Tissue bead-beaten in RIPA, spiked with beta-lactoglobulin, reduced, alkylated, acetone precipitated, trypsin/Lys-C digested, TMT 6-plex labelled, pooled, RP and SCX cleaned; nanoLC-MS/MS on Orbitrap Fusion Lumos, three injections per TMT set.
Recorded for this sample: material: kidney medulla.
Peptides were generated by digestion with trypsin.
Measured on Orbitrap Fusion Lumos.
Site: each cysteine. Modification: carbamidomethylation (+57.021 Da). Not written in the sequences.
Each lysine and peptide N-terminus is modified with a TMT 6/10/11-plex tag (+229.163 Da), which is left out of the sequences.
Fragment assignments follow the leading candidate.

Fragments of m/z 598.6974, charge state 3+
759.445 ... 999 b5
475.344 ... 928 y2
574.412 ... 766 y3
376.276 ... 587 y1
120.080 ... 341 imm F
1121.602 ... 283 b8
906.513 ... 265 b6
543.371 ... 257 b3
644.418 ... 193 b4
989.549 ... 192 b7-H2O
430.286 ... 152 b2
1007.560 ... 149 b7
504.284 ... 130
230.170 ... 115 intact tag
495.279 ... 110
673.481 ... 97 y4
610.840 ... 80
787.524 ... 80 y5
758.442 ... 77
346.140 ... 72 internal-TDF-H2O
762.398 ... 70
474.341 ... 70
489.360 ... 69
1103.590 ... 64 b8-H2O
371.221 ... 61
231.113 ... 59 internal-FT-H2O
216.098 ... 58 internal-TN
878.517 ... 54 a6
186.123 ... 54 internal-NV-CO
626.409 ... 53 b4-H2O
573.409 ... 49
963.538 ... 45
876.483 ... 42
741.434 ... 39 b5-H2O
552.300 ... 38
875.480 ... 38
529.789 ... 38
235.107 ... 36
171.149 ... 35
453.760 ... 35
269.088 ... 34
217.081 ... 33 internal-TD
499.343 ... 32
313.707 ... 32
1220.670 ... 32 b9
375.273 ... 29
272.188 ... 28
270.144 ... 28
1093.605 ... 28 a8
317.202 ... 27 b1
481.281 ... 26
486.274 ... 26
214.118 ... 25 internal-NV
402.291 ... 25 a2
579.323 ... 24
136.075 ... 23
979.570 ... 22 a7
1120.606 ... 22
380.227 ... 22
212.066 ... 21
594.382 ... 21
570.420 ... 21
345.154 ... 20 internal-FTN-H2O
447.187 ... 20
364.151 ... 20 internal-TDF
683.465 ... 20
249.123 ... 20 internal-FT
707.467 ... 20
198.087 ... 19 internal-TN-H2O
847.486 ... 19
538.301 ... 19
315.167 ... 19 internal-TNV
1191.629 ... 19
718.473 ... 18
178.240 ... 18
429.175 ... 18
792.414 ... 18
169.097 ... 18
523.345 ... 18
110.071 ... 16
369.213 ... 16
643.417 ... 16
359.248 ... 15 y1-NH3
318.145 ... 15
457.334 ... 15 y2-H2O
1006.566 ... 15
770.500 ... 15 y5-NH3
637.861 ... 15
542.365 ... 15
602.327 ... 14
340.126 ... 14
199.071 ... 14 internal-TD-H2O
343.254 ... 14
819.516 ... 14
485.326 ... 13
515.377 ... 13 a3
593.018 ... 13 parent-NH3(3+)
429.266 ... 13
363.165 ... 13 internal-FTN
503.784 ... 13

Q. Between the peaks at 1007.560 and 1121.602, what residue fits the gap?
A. The separation is 114.042, consistent with asparagine (N) at residue mass 114.043.

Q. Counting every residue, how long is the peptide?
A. 12 amino acid residues.

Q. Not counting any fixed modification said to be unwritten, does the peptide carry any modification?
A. Nope.

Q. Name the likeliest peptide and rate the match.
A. SLLTDFTNVVVK - 0.99

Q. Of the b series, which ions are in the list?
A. b1, b2, b3, b4, b5, b6, b7, b8 and b9.

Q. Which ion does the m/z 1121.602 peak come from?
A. Ion: b8. m/z: 1121.602. Corresponds to the first 8 residues (SLLTDFTN), charge 1+.

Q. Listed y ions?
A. y1, y2, y3, y4 and y5.

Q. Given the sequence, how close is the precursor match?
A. Since the calculated m/z is 598.6974, the error works out to 0.0 ppm.